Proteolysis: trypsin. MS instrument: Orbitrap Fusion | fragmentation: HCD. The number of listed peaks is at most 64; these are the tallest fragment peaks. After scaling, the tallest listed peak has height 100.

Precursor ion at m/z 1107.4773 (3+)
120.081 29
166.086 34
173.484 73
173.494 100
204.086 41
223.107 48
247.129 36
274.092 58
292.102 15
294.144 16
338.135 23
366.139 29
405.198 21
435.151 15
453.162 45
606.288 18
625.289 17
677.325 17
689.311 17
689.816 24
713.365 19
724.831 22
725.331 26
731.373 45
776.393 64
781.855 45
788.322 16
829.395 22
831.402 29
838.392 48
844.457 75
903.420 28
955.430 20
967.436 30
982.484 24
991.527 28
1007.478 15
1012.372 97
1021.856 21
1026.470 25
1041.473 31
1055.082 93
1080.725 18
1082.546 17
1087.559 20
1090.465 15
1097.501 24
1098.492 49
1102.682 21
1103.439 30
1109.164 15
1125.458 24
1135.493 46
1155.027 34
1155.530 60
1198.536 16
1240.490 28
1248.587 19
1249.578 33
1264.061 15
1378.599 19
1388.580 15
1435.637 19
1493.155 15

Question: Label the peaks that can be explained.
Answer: imm(F) = 120.081; y1 = 166.086; y2 = 223.107; y3 = 338.135; y4-H2O = 435.151; y4 = 453.162; b5 = 606.288; b6 = 677.325; b12++ = 689.311; b12++ isotope = 689.816; b13++ = 724.831; b13++ isotope = 725.331; b7 = 776.393; b14++ = 781.855; b15-H2O++ = 829.395; b15++ = 838.392; b17++ = 967.436; y9 = 1012.372; b19++ = 1098.492; y10 = 1125.458; b10 = 1135.493; b20++ = 1155.027; b20++ isotope = 1155.530; b21++ = 1198.536; y11 = 1240.490

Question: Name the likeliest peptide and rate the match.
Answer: KADYQAVDDEIEANLEEFDISEDDIDDGF (prob. 99%)

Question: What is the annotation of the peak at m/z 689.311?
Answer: m/z 689.311, ion b12++, the first 12 residues (KADYQAVDDEIE), charge 2+.

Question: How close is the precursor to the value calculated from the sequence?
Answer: The theoretical value, m/z 1107.4757, yields a relative error of +1.5 ppm.

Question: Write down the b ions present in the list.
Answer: b5, b6, b7, b10, b12, b13, b14, b15, b17, b19, b20 and b21.

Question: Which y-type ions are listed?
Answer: y1, y2, y3, y4, y9, y10 and y11.